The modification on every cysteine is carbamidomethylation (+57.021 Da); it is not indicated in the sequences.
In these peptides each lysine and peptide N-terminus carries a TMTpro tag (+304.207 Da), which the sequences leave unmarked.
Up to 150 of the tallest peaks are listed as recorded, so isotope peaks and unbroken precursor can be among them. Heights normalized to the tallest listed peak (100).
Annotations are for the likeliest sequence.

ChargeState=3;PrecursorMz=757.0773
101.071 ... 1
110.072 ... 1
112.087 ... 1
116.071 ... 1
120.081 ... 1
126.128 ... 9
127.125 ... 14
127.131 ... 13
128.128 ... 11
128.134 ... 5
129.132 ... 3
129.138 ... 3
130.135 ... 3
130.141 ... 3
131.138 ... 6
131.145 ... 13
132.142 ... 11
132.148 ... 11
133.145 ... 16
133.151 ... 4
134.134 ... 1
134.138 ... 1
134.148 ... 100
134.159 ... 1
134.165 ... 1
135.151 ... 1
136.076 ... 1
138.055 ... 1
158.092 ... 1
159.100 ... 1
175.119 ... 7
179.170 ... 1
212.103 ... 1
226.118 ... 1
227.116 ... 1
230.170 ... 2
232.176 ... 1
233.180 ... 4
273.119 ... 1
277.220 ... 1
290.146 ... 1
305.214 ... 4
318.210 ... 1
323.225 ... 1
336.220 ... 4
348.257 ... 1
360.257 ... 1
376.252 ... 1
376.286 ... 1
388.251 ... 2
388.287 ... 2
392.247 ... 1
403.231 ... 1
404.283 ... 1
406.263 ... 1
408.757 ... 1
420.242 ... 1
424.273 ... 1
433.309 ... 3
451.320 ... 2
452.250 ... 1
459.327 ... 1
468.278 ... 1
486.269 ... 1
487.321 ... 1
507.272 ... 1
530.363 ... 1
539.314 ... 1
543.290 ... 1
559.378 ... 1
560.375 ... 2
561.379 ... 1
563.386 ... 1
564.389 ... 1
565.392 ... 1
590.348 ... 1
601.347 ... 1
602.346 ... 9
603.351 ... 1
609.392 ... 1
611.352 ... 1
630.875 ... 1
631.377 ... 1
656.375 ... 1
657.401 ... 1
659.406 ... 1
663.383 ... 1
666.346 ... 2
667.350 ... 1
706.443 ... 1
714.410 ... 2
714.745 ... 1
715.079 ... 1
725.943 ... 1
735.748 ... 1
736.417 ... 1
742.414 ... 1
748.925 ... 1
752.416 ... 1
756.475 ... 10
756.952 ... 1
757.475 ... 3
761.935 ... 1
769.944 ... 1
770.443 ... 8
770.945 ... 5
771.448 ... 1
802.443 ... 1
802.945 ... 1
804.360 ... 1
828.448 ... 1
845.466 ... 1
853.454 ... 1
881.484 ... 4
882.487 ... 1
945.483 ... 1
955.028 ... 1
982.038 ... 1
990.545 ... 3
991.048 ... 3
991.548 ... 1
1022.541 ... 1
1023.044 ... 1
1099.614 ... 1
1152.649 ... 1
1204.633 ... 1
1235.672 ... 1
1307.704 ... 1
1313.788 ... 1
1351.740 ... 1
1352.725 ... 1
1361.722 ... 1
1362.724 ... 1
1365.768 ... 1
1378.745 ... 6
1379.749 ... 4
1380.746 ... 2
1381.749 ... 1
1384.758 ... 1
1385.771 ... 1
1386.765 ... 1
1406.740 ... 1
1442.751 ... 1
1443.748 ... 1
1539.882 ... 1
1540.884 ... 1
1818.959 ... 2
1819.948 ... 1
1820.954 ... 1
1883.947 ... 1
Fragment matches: {"134.148": "tag reporter", "133.145": "tag reporter", "127.125": "tag reporter", "131.145": "tag reporter", "127.131": "tag reporter", "128.128": "tag reporter", "132.142": "tag reporter", "132.148": "tag reporter", "126.128": "tag reporter", "602.346": "b3-CH4SO", "770.443": "y11-CH4SO^2+", "175.119": "y1", "131.138": "tag reporter", "128.134": "tag reporter", "770.945": "y11-CH4SO^2+ 13C", "133.151": "tag reporter", "881.484": "y8-CH4SO", "305.214": "intact tag", "129.132": "tag reporter", "990.545": "b12^2+", "991.048": "b12^2+ 13C", "130.135": "tag reporter", "129.138": "tag reporter", "130.141": "tag reporter", "666.346": "b3", "603.351": "b3-CH4SO 13C", "882.487": "y8-CH4SO 13C", "802.443": "y11^2+", "771.448": "y11-CH4SO^2+ 13C2", "991.548": "b12^2+ 13C2", "1539.882": "y11-CH4SO", "135.151": "tag reporter", "452.250": "b1", "945.483": "y8", "487.321": "b2-CH4SO", "828.448": "b5-CH4SO", "802.945": "y11^2+ 13C", "134.159": "tag reporter", "543.290": "y5-CH4SO", "112.087": "R-NH3 immonium", "158.092": "y1-NH3", "403.231": "y3", "656.375": "y6-CH4SO", "1540.884": "y11-CH4SO 13C", "735.748": "precursor-CH4SO^3+", "1313.788": "y9-CH4SO", "290.146": "y2", "667.350": "b3 13C", "273.119": "y2-NH3", "982.038": "b12-NH3^2+", "101.071": "Q immonium", "486.269": "y4-CH4SO"}
Top hit: M(+15.99)VDPEKPQLGM(+15.99)IDR (highly likely, 90%)
Elemental formula: C85[13C]14H167N21[15N]4O30S2
Calculated monoisotopic mass: 2268.2103 Da
Mass error: -0.1 ppm
Bonds covered: 6 of 13
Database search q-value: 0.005
Source protein: Poly [ADP-ribose] polymerase 1 (PARP1, P09874)
Organism: Homo sapiens
Residues the ladder does not order: V2-D3, P4-K6, P7-M11

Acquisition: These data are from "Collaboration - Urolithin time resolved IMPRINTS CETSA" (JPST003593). The sample was sourced from Homo sapiens. Recorded for this sample: strain: HEK293; material: cells; fraction: 8. Peptides were produced with trypsin as the protease. Setup: Q Exactive, HCD.